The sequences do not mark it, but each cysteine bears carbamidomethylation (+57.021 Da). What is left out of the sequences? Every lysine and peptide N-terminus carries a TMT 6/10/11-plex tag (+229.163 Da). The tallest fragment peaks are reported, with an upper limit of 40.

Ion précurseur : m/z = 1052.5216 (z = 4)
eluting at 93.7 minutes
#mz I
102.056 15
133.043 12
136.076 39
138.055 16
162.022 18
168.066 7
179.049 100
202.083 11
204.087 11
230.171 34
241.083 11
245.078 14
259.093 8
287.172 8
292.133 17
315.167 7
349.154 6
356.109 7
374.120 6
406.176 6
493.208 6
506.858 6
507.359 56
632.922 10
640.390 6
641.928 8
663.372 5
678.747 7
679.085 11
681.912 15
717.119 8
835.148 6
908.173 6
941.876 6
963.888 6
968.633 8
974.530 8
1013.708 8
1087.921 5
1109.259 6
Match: KKS(ph)PATPQAKPDGAAGM(ox)AAEEEEDEYSGGLC (very likely)
PTMs: phosphorylation on S3 and oxidation on M17 | Molecular formula: C164[13C]16H289N40[15N]4O64PS2 | Precursor mass error: +6.3 ppm | Backbone bonds with an ion: 7 of 30 | Protein's organism: Mus musculus | Residues the ladder does not order: K1-A5, T6-K10, P11-Y26
Peak labels: 102.056 (immonium E); 133.043 (immonium C(cam)); 136.076 (immonium Y); 179.049 (y1); 202.083 (internal-SGG); 230.171 (intact tag); 241.083 (internal-EE-18); 245.078 (internal-ED); 259.093 (internal-EE); 292.133 (y2); 315.167 (internal-SGGL); 349.154 (y3); 356.109 (internal-EED-18); 374.120 (internal-EED); 406.176 (y4); 493.208 (y5); 507.359 (b3-98^2); 640.390 (b5^2); 641.928 (b6-98^2); 678.747 (b10^3); 679.085 (b10^3 isotope); 681.912 (b6-18^2); 968.633 (b10-98^2); 1013.708 (b3-98)

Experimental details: The sample was sourced from Mus musculus. Conditions of this sample: method: TMT labelled, phosphopeptide enrichment, LC-MS/MS. The proteins had been digested by trypsin. Fragmentation by HCD.